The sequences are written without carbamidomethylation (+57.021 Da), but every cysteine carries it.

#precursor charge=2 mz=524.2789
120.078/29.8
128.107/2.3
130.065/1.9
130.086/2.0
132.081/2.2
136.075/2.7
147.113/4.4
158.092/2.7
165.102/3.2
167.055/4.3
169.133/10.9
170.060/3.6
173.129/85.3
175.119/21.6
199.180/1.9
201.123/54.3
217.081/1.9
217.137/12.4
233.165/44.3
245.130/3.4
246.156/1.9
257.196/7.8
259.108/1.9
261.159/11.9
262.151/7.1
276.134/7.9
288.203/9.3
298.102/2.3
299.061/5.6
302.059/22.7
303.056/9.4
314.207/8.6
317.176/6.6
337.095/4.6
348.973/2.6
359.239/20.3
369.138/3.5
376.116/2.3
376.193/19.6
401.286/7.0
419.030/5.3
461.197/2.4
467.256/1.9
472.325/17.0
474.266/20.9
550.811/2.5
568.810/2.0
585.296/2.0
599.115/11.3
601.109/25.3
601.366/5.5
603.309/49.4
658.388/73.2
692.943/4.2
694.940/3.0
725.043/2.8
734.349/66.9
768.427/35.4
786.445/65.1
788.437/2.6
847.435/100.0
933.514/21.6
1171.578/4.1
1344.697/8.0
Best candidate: SILMEDLAR
Reliability: almost certain, 99%
PTMs: none | Calculated mass: 1046.5430 Da | Intensity explained: 46% | Bond coverage: 7 of 8 | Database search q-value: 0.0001 | Protein match: Mitochondrial-processing peptidase subunit alpha, putative (PF3D7_0523100, Q8I3N3) | Location: 464-472 | Neutral mass: 1046.543 Da | Order taken from the database: S1-I2
Fragment assignments: 847.435: y7 | 173.129: a2 | 734.349: y6 | 201.123: b2 | 603.309: y5 | 175.119: y1 | 474.266: y4 | 359.239: y3 | 217.137: int. LM-28 | 314.207: b3 | 245.130: int. LM | 158.092: y1-17 | 376.116: int. MED | 585.296: y5-18 | 246.156: y2

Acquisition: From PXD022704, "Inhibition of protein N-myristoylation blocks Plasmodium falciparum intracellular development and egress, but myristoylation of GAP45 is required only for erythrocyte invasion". Organism(s): Plasmodium falciparum 3D7. Sample details: strain: 3D7; material: schizont-stage parasites (saponin-lysed infected erythrocytes); treatment: vehicle (DMSO); time: 11 hours labelling, 34 to 45 hours post-invasion; medium: RPMI 1640 with Albumax II; extract: YnMyr-labelled proteins, neutravidin enriched. Digested with trypsin. Spectra were acquired on Q Exactive.